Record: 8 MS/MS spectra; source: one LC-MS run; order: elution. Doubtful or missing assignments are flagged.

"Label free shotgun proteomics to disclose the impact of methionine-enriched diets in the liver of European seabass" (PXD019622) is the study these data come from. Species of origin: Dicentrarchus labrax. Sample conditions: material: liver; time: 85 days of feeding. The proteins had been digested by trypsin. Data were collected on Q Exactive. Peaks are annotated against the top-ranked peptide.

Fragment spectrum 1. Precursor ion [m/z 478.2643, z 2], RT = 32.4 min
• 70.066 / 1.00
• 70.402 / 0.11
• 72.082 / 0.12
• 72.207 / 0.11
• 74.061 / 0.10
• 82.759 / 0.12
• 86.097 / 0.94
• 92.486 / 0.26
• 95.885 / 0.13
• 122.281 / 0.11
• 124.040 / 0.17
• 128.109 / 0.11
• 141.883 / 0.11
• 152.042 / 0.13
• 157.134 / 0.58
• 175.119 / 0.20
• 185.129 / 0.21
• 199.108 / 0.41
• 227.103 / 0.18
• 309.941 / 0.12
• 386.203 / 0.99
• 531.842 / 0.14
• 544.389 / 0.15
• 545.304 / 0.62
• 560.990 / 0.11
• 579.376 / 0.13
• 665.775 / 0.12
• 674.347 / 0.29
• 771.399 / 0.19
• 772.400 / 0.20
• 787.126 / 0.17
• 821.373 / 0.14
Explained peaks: 175.12 y1+ | 545.30 y4+ | 674.35 y5+ | 771.40 y6+ | 386.20 y6++ | 185.13 b2+ | 157.13 a2+ | 199.11 internal PE-CO | 227.10 internal PE | 70.07 imm. P | 86.10 imm. L/I
Proposed sequence: LAPEELQR 98%
Modifications: none
Precursor error: +0.6 ppm
Stretches of unproven order: L1-A2, E5-Q7

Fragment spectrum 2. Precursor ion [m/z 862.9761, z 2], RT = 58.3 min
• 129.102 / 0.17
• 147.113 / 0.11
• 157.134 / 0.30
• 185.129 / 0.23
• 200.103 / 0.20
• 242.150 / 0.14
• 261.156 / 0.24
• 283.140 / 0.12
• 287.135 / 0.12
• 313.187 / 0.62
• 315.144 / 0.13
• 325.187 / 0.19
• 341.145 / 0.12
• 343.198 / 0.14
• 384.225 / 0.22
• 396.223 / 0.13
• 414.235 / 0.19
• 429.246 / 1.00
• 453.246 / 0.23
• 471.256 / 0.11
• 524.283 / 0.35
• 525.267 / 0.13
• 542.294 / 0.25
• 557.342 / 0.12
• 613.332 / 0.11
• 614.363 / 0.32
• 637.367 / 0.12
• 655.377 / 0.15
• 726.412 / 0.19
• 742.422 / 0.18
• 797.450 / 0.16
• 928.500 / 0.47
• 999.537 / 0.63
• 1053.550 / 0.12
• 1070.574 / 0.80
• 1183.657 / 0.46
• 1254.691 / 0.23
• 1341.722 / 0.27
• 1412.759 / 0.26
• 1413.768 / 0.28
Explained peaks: 147.11 y1+ | 261.16 y2+ | 429.25 y4+ | 557.34 y5+ | 614.36 y6+ | 742.42 y7+ | 928.50 y8+ | 999.54 y9+ | 1070.57 y10+ | 1183.66 y11+ | 1254.69 y12+ | 1341.72 y13+ | 1412.76 y14+ | 185.13 b2+ | 313.19 b3+ | 384.23 b4+ | 471.26 b5+ | 542.29 b6+ | 655.38 b7+ | 726.41 b8+ | 797.45 b9+ | 129.10 y1-H2O+ | 1053.55 y10-NH3+ | 453.25 b5-H2O+ | 524.28 b6-H2O+ | 525.27 b6-NH3+ | 637.37 b7-H2O+ | 157.13 a2+ | 200.10 internal QA | 242.15 internal LQ | 283.14 internal PAN | 287.14 internal QAS | 315.14 internal WQ | 343.20 internal ASAL | 1413.77 y14+ isotope
Proposed sequence: ALQASALAAWQGKPANK 99%
Modifications: none
Precursor error: +0.4 ppm
Stretches of unproven order: A1-L2, P14-A15

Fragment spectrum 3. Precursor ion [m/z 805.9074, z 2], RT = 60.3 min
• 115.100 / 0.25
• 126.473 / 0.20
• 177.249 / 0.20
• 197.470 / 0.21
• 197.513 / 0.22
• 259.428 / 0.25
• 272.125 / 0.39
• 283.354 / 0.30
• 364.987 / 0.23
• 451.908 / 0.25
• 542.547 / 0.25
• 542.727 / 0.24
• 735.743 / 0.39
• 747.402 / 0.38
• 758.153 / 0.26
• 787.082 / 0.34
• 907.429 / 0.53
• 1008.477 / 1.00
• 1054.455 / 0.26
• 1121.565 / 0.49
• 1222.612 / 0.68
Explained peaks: 747.40 y7+ | 907.43 y8+ | 1008.48 y9+ | 1121.57 y10+ | 1222.61 y11+ | 272.13 b3-H2O+
Proposed sequence: STTVTLTC(+57.02)GTETALR 90%
Modifications: carbamidomethylation on C8
Precursor error: +1.3 ppm
Stretches of unproven order: S1-V4, G9-R15

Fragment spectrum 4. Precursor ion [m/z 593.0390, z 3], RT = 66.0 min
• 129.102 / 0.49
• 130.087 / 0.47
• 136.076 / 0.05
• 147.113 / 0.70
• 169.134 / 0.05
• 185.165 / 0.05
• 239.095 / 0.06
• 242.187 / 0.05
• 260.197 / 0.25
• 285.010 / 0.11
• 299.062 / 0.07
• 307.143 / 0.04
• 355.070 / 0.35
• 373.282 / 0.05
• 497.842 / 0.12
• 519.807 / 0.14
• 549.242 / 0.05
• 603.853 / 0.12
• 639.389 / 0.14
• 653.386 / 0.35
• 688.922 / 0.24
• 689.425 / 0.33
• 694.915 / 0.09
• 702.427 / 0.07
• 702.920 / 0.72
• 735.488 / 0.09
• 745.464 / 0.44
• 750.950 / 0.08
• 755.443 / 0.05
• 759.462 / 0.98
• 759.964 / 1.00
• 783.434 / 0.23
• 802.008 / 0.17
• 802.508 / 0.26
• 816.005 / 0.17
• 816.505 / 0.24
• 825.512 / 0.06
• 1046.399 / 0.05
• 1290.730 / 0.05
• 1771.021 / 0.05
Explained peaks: 147.11 y1+ | 260.20 y2+ | 373.28 y3+ | 497.84 y9++ | 783.43 b7+ | 519.81 b9++ | 603.85 b11++ | 653.39 b12++ | 702.92 b13++ | 759.46 b14++ | 816.01 b15++ | 129.10 y1-H2O+ | 130.09 y1-NH3+ | 242.19 y2-H2O+ | 802.01 y15-H2O++ | 750.95 b14-NH3++ | 755.44 a7+ | 759.96 b14++ isotope | 802.51 y15-H2O++ isotope | 816.51 b15++ isotope
Proposed sequence: RVLVGEEVRPAVVLIK 90%
Modifications: none
Precursor error: -1.9 ppm
Stretches of unproven order: R1-E7, V8-R9, P10-A11

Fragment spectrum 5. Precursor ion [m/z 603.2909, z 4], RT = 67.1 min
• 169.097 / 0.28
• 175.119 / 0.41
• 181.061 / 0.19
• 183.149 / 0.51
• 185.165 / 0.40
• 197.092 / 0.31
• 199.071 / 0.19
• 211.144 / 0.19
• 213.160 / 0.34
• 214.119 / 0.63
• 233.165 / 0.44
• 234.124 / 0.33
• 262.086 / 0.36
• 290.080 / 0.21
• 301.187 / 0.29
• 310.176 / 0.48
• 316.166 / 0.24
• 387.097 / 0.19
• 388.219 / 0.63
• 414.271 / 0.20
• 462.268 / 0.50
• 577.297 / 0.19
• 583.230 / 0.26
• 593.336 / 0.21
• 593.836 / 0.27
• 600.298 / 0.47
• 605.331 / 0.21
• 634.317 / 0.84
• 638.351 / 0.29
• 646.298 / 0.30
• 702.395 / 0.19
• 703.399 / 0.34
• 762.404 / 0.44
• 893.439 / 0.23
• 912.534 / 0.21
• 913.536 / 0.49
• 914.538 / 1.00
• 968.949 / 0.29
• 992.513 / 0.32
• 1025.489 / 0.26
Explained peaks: 175.12 y1+ | 462.27 y4+ | 577.30 y5+ | 634.32 y6+ | 762.40 y7+ | 968.95 y17++ | 646.30 y17+++ | 214.12 b2+ | 197.09 b2-NH3+
Proposed sequence: VNFLEDSLRSEENDKGDTSVR 90%
Modifications: none
Precursor error: -2.6 ppm
Stretches of unproven order: V1-N2, F3-L4, E5-D14, T18-V20

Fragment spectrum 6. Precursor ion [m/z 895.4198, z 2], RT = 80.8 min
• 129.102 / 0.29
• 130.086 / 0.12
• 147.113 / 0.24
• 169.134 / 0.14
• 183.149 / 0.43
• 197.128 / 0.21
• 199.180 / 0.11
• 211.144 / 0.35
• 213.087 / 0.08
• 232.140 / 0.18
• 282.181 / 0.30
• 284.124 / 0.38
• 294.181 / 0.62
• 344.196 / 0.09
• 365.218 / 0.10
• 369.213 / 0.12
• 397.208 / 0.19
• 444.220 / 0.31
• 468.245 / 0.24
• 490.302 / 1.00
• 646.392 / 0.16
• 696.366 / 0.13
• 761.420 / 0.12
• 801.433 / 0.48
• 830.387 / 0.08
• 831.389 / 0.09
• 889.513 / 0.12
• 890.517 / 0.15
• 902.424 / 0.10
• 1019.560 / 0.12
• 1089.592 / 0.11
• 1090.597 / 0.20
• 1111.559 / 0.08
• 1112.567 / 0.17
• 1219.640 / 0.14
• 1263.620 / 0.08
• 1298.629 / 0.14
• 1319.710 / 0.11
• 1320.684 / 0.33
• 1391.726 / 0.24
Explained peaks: 232.14 y2+ | 444.22 y4+
Proposed sequence: VNNGGC(+57.02)SSLC(+57.02)LAIPDGR 60%
Apparently also in the isolation window: ADPLATEAEKDGVPVFK, 2+, precursor 893.96. Ions: 147.11 y1+ | 284.12 b3+ | 294.18 y2+ | 397.21 b4+ | 468.25 b5+ | 490.30 y4+ | 646.39 y6+ | 761.42 y7+ | 889.51 y8+ | 1089.59 y10+

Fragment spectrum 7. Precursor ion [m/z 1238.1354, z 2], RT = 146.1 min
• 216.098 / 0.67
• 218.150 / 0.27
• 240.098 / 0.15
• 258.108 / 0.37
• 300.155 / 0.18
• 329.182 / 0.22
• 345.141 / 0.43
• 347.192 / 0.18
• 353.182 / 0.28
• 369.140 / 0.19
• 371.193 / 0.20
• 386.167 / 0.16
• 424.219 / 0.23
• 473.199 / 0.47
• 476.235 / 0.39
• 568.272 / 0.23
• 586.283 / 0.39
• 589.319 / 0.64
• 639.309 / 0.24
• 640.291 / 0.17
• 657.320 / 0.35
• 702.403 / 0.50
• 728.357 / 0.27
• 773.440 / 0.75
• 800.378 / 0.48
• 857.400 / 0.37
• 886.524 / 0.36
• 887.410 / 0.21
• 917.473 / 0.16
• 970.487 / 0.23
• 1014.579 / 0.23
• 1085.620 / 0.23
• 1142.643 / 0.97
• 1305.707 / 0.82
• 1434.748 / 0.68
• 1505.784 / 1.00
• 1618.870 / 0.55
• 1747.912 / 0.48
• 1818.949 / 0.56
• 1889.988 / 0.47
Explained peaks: 218.15 y2+ | 347.19 y3+ | 476.24 y4+ | 589.32 y5+ | 702.40 y6+ | 773.44 y7+ | 886.52 y8+ | 1014.58 y9+ | 1085.62 y10+ | 1142.64 y11+ | 1305.71 y12+ | 1434.75 y13+ | 1505.78 y14+ | 1618.87 y15+ | 1747.91 y16+ | 1818.95 y17+ | 1889.99 y18+ | 216.10 b2+ | 345.14 b3+ | 473.20 b4+ | 586.28 b5+ | 657.32 b6+ | 728.36 b7+ | 857.40 b8+ | 970.49 b9+ | 329.18 y3-H2O+ | 568.27 b5-H2O+ | 639.31 b6-H2O+ | 640.29 b6-NH3+ | 240.10 internal QE-H2O | 258.11 internal QE | 353.18 internal EQL-H2O | 371.19 internal EQL | 386.17 internal QEQ
Proposed sequence: SQEQLAAELAEYGAQIALLEEAK 99%
Modifications: none
Precursor error: +0.9 ppm
Stretches of unproven order: S1-Q2, A22-K23

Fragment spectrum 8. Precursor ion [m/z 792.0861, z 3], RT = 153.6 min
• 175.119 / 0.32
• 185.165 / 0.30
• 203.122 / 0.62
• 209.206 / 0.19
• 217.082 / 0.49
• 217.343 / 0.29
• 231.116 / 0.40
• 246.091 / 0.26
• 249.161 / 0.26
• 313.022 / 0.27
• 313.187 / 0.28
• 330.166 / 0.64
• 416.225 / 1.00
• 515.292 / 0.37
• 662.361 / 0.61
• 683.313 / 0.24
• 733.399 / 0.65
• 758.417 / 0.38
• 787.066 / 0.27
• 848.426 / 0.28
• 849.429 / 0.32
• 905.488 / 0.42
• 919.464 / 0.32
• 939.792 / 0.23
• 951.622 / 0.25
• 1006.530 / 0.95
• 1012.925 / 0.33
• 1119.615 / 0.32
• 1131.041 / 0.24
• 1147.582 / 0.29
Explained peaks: 175.12 y1+ | 416.23 y4+ | 515.29 y5+ | 662.36 y6+ | 733.40 y7+ | 848.43 y8+ | 919.46 y9+ | 1147.58 y11+ | 217.08 b2+ | 330.17 b3+ | 246.09 internal NM | 313.19 internal IQA
Proposed sequence: TDLVNMIQAIKDLADAFVPSGR 90%
Modifications: none
Precursor error: +0.1 ppm
Stretches of unproven order: T1-D2, V4-K11, D12-L13, P19-G21